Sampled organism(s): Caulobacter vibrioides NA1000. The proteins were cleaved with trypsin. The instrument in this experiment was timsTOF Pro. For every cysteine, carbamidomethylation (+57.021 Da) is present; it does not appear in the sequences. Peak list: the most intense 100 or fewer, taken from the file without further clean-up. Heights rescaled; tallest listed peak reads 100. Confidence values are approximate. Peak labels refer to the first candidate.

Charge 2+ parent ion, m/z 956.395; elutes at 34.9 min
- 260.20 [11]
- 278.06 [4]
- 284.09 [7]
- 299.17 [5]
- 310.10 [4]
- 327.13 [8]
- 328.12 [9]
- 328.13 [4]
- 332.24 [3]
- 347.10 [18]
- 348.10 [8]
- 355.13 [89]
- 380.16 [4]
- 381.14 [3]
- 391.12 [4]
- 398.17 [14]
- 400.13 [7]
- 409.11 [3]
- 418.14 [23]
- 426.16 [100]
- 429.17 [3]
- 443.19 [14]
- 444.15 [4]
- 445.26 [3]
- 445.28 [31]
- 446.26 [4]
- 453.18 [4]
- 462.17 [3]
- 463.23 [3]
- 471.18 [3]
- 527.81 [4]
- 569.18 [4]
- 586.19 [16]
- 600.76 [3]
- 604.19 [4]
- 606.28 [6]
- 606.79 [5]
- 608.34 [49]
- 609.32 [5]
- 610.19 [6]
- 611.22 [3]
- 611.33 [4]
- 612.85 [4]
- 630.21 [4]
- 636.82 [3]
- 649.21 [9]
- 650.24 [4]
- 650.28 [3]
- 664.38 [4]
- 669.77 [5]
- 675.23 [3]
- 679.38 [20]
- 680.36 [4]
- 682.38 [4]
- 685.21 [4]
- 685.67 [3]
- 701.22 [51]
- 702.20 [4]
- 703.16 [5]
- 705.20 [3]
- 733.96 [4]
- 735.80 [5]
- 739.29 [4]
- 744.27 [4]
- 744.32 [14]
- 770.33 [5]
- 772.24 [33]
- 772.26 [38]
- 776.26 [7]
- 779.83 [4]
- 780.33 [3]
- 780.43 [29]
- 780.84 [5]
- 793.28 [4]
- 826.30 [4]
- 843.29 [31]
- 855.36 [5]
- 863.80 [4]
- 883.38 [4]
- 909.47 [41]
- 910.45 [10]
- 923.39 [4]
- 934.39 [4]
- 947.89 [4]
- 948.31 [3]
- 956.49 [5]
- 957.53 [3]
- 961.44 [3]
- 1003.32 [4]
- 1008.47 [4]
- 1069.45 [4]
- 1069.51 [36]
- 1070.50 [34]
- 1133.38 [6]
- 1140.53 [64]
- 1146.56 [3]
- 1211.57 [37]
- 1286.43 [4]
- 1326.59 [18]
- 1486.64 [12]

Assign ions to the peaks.
260.20 [y2] | 284.09 [b3] | 327.13 [a4] | 347.10 [ACD internal] | 348.10 [ACD internal isotope] | 355.13 [b4] | 398.17 [a5] | 418.14 [DAAC internal] | 426.16 [b5] | 445.28 [y4] | 586.19 [b6] | 606.28 [y11 2+] | 606.79 [y11 2+ isotope] | 608.34 [y5] | 679.38 [y6] | 701.22 [b7] | 770.33 [y14-H2O 2+] | 772.26 [b8] | 780.43 [y7] | 843.29 [b9] | 909.47 [y8] | 947.89 [precursor-NH3 2+] | 1003.32 [b10] | 1069.51 [y9] | 1140.53 [y10] | 1211.57 [y11] | 1286.43 [b13-H2O] | 1326.59 [y12] | 1486.64 [y13]

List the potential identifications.
  (pyro)-QGDAACDAACETAYNALK, 0.99